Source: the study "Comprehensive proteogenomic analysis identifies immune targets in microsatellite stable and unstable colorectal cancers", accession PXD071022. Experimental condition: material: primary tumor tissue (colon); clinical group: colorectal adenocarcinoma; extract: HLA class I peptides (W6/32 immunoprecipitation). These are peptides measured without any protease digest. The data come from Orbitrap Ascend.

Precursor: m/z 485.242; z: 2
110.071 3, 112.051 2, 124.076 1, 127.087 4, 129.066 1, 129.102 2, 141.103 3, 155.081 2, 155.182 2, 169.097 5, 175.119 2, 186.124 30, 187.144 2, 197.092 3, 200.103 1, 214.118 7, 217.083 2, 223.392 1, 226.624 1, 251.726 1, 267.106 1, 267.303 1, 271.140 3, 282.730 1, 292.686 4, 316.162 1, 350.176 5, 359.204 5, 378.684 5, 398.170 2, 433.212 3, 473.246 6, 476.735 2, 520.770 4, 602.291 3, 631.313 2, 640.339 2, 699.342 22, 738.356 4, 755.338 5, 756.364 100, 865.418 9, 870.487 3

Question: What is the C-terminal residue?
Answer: Arginine, written R.

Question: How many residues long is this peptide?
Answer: It contains 9 residues.

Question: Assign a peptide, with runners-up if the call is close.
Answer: NVGPENPSR (almost certain, 99%)

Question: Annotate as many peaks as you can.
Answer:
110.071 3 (?), 112.051 2 (?), 124.076 1 (?), 127.087 4 (int. GP-CO), 129.066 1 (?), 129.102 2 (?), 141.103 3 (?), 155.081 2 (int. GP), 155.182 2 (?), 169.097 5 (?), 175.119 2 (y1), 186.124 30 (a2), 187.144 2 (?), 197.092 3 (b2-NH3), 200.103 1 (?), 214.118 7 (b2), 217.083 2 (?), 223.392 1 (?), 226.624 1 (?), 251.726 1 (?), 267.106 1 (?), 267.303 1 (?), 271.140 3 (b3), 282.730 1 (?), 292.686 4 (?), 316.162 1 (?), 350.176 5 (y6 2+), 359.204 5 (y3), 378.684 5 (y7 2+), 398.170 2 (int. GPEN), 433.212 3 (?), 473.246 6 (y4), 476.735 2 (?), 520.770 4 (?), 602.291 3 (y5), 631.313 2 (?), 640.339 2 (?), 699.342 22 (y6), 738.356 4 (y7-H2O), 755.338 5 (?), 756.364 100 (y7), 865.418 9 (?), 870.487 3 (?)

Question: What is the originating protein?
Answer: Tensin-3 (TNS3, Q68CZ2), residues 217 to 225.

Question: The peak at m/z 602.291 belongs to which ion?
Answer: The peak at m/z 602.291 is assigned to y5, which represents the last 5 residues (ENPSR), charge 1+.